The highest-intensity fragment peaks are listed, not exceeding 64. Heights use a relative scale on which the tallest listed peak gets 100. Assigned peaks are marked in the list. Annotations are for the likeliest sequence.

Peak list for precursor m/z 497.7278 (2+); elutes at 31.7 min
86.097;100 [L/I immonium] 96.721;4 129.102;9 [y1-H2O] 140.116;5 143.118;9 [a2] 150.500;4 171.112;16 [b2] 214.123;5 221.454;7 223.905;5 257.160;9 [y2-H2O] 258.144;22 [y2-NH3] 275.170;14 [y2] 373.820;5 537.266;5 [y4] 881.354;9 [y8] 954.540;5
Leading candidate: LGGDDFDQK
Match confidence: near certain, 99%
Runners-up: none close
Molecular formula: C42H63N11O17; Calculated monoisotopic mass: 993.4403 Da; Mass error: +0.7 ppm; Explained intensity: 83%; Protein match: Chaperone protein DnaK (dnaK, Q04LY0); Protein positions: 197-205; Species: Streptococcus pneumoniae; Residues the ladder does not order: G3-D5, F6-D7, Q8-K9

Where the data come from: Species in the dataset: Streptococcus pneumoniae TIGR4 and Streptococcus pneumoniae D39. The sample: strain: TIGR4; genotype: wild type; material: cell lysate; extract: size-exclusion fractions 4-5, >10 kDa, SDS-PAGE band. Enzymatic digestion was performed using trypsin. The mass spectrometer was Q Exactive HF.